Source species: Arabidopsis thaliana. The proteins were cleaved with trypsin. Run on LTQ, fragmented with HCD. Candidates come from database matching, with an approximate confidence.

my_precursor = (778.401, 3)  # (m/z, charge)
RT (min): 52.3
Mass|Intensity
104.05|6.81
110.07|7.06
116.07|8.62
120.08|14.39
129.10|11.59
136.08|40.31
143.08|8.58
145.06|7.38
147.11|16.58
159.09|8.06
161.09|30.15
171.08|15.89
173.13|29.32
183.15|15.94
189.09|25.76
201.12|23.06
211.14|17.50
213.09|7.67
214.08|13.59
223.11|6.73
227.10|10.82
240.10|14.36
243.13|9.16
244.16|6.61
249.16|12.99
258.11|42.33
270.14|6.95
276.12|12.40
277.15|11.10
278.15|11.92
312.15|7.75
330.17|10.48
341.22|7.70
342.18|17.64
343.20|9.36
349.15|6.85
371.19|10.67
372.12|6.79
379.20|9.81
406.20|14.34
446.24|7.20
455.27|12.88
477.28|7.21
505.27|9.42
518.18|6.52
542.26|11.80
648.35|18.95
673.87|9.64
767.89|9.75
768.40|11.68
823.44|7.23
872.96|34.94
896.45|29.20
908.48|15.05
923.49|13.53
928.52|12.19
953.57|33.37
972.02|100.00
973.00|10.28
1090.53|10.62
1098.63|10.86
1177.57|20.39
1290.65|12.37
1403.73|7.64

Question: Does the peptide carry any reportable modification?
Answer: No reportable modification.

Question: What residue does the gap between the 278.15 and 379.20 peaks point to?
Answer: Gap of 101.05 observed, consistent with residue mass 101.05 for threonine (T).

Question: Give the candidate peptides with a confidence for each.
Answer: TSSLEAPIMLLSGHPSAVYTMK
Assignment confidence: 99%

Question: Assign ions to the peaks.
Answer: y1 at 147.11; y2 at 278.15; y3 at 379.20; y4 at 542.26; y8 at 896.45; y10 at 1090.53; y11 at 1177.57; y12 at 1290.65; y13 at 1403.73; y16++ at 872.96; y17++ at 908.48; y18++ at 973.00; b2 at 189.09; b3 at 276.12; b15++ at 767.89; y1-H2O at 129.10; b2-H2O at 171.08; b3-H2O at 258.11; b4-H2O at 371.19; a2 at 161.09; internal SG at 145.06; internal SL-CO at 173.13; internal PI-CO at 183.15; internal SL at 201.12; internal PI at 211.14; internal LE at 243.13; internal SLE-H2O at 312.15; internal SLE at 330.17; internal PIM at 342.18; internal PIML at 455.27; imm M at 104.05; imm H at 110.07; imm Y at 136.08; b15++ isotope at 768.40

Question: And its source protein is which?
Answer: At2g43770 (At2g43770, O22826), residues 39 to 60 (other genes whose proteins hold it: 1).

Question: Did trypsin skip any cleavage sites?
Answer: There are none.